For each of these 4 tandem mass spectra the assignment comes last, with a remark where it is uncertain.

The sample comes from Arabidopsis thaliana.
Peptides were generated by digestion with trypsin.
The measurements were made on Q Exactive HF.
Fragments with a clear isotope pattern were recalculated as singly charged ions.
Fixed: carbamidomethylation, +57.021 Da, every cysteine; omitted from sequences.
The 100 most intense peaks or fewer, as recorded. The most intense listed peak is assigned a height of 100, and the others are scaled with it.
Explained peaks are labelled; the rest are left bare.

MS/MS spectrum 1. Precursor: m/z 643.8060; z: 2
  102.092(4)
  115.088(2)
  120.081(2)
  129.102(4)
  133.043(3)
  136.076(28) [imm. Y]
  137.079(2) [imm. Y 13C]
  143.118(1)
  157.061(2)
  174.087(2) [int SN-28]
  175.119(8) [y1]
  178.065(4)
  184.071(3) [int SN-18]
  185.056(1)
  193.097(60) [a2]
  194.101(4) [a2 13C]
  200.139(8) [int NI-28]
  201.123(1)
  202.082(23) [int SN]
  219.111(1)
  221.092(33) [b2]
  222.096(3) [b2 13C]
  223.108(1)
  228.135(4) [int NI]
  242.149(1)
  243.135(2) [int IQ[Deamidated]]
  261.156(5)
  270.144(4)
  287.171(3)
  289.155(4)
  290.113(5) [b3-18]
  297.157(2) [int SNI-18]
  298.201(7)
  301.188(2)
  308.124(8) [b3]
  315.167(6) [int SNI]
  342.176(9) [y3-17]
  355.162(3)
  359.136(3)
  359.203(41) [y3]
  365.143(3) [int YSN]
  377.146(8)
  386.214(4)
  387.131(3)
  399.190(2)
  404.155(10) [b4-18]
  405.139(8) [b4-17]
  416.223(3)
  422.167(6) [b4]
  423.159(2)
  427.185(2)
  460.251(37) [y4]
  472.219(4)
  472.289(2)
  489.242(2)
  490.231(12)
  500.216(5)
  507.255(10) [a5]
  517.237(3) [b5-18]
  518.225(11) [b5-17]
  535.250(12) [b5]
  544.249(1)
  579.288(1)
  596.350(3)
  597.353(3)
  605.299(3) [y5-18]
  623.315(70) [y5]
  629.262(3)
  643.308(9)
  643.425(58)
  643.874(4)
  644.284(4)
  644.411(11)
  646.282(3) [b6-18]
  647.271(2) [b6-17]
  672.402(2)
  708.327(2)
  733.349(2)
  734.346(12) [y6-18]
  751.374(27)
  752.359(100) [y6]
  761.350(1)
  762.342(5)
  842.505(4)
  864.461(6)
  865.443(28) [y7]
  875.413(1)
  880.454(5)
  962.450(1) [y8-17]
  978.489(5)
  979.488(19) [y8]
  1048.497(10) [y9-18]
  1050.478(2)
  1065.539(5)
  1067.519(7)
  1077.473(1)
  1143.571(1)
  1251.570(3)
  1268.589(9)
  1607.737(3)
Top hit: GYSNIQ[Deamidated]YTPSR (95%)

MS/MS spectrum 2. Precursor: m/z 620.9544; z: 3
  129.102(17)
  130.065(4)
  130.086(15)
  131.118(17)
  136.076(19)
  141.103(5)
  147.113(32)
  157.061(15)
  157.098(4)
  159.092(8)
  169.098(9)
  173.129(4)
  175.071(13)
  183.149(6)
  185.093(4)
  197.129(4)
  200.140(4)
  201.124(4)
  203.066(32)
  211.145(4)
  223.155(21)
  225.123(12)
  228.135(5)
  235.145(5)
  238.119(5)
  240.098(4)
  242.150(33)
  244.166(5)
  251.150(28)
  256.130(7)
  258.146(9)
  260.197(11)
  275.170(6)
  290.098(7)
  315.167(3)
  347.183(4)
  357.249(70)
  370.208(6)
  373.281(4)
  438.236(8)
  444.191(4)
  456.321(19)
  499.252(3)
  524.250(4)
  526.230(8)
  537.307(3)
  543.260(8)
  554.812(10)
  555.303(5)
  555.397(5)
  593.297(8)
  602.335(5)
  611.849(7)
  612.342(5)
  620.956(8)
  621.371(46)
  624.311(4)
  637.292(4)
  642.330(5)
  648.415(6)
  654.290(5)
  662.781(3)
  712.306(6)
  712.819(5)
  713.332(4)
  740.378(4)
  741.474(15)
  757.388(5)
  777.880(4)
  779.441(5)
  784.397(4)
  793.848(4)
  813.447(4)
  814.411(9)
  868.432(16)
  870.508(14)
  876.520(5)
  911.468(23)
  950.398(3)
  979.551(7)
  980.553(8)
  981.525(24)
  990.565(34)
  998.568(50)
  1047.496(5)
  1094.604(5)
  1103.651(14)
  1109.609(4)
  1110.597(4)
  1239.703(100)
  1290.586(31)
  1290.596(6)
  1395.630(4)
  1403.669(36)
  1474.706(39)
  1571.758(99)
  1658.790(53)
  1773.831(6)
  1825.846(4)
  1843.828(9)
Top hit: unassigned

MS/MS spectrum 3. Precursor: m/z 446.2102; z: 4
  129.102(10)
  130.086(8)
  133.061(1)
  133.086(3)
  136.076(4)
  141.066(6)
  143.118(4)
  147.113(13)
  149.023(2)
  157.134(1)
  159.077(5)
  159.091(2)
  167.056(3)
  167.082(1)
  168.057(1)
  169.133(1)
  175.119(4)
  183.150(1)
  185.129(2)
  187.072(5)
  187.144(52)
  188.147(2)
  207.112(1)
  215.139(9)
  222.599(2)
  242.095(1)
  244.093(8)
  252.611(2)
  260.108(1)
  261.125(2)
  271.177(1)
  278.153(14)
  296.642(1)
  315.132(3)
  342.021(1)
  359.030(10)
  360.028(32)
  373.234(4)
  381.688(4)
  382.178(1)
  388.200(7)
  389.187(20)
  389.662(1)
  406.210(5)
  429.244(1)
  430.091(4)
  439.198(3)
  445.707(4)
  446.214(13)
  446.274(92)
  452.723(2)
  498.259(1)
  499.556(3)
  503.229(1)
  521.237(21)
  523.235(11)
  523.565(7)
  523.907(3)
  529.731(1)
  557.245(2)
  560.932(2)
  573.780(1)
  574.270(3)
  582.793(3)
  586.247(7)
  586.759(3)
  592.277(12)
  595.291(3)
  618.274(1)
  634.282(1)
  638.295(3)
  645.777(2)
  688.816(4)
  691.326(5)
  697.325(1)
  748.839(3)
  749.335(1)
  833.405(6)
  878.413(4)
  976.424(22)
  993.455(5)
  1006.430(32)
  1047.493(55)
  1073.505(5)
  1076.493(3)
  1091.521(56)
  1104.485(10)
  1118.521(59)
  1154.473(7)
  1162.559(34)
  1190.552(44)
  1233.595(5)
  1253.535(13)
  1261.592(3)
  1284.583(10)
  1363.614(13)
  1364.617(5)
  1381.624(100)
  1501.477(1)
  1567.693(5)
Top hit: unknown

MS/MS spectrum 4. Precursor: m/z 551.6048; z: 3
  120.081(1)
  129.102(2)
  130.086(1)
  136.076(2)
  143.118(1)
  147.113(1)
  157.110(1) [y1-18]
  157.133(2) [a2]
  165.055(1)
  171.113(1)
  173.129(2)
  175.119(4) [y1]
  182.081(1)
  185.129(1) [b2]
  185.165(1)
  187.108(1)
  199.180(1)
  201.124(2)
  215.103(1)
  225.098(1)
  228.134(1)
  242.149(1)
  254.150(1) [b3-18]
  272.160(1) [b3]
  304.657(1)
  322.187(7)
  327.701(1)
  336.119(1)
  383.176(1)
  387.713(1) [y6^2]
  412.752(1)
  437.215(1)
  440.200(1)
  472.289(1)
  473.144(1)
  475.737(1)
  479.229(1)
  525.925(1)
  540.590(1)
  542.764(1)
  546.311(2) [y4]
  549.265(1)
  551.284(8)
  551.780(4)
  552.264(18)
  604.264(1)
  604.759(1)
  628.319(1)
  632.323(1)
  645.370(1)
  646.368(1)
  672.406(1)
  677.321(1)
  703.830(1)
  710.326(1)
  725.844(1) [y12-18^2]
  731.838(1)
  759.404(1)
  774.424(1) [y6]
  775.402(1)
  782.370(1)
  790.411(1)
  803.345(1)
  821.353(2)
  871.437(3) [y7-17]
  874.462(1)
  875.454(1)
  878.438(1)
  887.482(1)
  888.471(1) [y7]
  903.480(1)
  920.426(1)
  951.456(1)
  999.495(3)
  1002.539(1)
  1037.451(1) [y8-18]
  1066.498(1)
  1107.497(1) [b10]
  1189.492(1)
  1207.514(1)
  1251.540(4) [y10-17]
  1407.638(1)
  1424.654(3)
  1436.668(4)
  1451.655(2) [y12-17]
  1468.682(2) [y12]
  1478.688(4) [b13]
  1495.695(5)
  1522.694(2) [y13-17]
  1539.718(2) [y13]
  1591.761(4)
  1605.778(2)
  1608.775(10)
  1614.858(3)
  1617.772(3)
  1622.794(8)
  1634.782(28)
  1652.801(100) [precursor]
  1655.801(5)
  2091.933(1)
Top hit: LASINVENVETNRR with a calcium ion in place of two protons (+37.947 Da) (unlocalised) (40%); other (60%)